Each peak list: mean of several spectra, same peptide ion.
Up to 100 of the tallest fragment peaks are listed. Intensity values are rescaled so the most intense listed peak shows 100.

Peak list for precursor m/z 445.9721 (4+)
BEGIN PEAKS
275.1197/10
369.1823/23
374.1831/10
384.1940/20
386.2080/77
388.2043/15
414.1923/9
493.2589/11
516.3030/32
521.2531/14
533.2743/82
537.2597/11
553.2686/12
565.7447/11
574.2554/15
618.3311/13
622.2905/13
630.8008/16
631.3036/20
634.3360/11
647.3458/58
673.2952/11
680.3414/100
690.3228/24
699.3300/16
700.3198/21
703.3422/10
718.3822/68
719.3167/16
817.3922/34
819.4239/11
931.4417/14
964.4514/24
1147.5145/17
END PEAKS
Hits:
#1 FVHHLSENHFFPNR, firm, 99%
Theoretical neutral mass: 1779.8594 Da | Protein match: Bifunctional aspartokinase/homoserine dehydrogenase 1, chloroplastic (AKHSDH1, P49079) | Taxon: Zea mays | Order not shown by the fragments: F1-H3, S6-E7, P12-R14
Fragment annotation: [(386.2080, "y3"), (533.2743, "y4"), (680.3414, "y5"), (817.3922, "y6"), (931.4417, "y7"), (1147.5145, "y9"), (574.2554, "y9²⁺"), (630.8008, "y10²⁺"), (699.3300, "y11²⁺"), (384.1940, "b3"), (521.2531, "b4"), (634.3360, "b5"), (964.4514, "b8"), (369.1823, "y3-NH3"), (565.7447, "y9-NH3²⁺"), (622.2905, "y10-NH3²⁺"), (690.3228, "y11-H2O²⁺"), (493.2589, "a4"), (275.1197, "int. HH"), (374.1831, "int. VHH"), (388.2043, "int. HHL"), (631.3036, "y10²⁺ 13C")]

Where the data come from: The sample originates from Zea mays. Precursors were fragmented using CID.